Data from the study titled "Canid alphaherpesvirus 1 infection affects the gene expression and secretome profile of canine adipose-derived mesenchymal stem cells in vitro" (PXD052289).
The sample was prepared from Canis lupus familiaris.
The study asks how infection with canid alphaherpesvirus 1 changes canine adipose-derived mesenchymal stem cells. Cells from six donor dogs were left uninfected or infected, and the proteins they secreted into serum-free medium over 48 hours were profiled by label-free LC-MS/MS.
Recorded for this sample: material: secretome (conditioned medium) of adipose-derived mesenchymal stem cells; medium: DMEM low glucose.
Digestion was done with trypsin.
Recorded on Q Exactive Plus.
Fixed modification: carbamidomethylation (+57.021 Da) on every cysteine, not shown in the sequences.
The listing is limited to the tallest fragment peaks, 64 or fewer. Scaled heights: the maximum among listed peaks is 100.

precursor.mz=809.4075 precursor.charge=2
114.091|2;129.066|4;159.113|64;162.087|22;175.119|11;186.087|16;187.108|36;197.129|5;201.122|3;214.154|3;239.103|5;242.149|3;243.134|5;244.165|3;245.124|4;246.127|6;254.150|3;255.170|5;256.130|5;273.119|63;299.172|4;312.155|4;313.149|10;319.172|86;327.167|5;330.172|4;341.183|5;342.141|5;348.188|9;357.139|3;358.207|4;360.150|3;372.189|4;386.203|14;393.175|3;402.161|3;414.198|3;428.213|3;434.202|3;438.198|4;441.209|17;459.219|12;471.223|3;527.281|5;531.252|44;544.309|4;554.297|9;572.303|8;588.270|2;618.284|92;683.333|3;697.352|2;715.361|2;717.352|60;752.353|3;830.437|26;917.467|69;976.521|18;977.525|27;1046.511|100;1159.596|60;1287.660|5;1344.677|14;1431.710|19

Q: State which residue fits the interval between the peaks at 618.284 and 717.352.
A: The residue matching the gap of 99.068 is valine (V), residue mass 99.068.

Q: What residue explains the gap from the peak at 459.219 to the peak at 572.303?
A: A difference of 113.084 is observed; it matches leucine or isoleucine (L/I), residue mass 113.084.

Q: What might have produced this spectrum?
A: SVSGQIESLVSPDGSR - 99%

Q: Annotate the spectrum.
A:
mz,ion
1046.511,y10
618.284,y6
319.172,y3
917.467,y9
159.113,a2
273.119,SGQ internal
717.352,y7
1159.596,y11
531.252,y5
187.108,b2
830.437,y8
1431.710,y14
441.209,b5-H2O
186.087,GQ internal
1344.677,y13
386.203,SGQI internal
459.219,b5
175.119,y1
313.149,b4-H2O
554.297,b6-H2O
572.303,b6
243.134,IE internal
1287.660,y12
256.130,b3-H2O
372.189,VSGQ internal
544.309,a6
245.124,y2-NH3
299.172,GQI internal
242.149,QI internal
683.333,b7-H2O
214.154,QI-CO internal
434.202,y4
201.122,SL internal
357.139,SPDG internal
428.213,GQIE internal